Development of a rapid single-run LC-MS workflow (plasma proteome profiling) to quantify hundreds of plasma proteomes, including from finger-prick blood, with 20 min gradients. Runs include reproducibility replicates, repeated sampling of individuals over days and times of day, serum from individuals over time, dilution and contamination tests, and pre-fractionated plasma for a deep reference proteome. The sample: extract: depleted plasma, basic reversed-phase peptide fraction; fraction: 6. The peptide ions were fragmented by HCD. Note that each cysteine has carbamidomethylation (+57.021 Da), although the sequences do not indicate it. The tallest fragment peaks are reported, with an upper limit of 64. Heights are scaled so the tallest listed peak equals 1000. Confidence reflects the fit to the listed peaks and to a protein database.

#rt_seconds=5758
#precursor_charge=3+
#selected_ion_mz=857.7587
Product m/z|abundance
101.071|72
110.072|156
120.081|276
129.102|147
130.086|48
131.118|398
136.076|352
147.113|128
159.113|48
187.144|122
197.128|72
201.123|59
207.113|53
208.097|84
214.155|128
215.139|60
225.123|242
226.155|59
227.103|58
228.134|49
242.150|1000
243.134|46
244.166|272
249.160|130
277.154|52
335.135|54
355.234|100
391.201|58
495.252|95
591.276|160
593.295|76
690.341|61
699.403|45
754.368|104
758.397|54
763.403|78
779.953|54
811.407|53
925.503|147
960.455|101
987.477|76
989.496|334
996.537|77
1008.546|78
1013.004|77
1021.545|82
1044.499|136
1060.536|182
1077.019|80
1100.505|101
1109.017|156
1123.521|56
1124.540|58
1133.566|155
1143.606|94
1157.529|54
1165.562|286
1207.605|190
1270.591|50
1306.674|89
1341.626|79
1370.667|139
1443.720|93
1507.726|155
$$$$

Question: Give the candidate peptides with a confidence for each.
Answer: IQIENGYFVHYFAPEGLTTM(+15.99)PK - 99%

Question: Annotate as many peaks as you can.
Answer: 101.071 Imm-Q; 110.072 Imm-H; 120.081 Imm-F; 129.102 y1-H2O; 130.086 y1-NH3; 136.076 Imm-Y; 147.113 y1; 187.144 internal-LT-CO; 197.128 internal-LT-H2O; 214.155 a2; 215.139 internal-LT; 225.123 b2-NH3; 226.155 y2-H2O; 227.103 internal-PE; 242.150 b2; 243.134 internal-IE; 244.166 y2; 335.135 internal-NGY; 355.234 b3; 391.201 y3; 495.252 y9^2; 593.295 y5; 699.403 y7-CH4SO; 754.368 y13^2; 763.403 y7; 925.503 y9-CH4SO; 987.477 y17^2; 989.496 y9; 996.537 y10-CH4SO; 1044.499 y18^2; 1060.536 y10; 1077.019 y19-CH4SO^2; 1100.505 y19-NH3^2; 1109.017 y19^2; 1133.566 y20-CH4SO^2; 1143.606 y11-CH4SO; 1165.562 y20^2; 1207.605 y11; 1306.674 y12-CH4SO; 1370.667 y12; 1443.720 y13-CH4SO; 1507.726 y13

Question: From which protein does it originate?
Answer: Inter-alpha-trypsin inhibitor heavy chain H4 (ITIH4, Q14624), residues 252 to 273.

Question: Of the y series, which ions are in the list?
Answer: y1, y2, y3, y5, y7, y9, y10, y11, y12, y13, y17, y18, y19 and y20.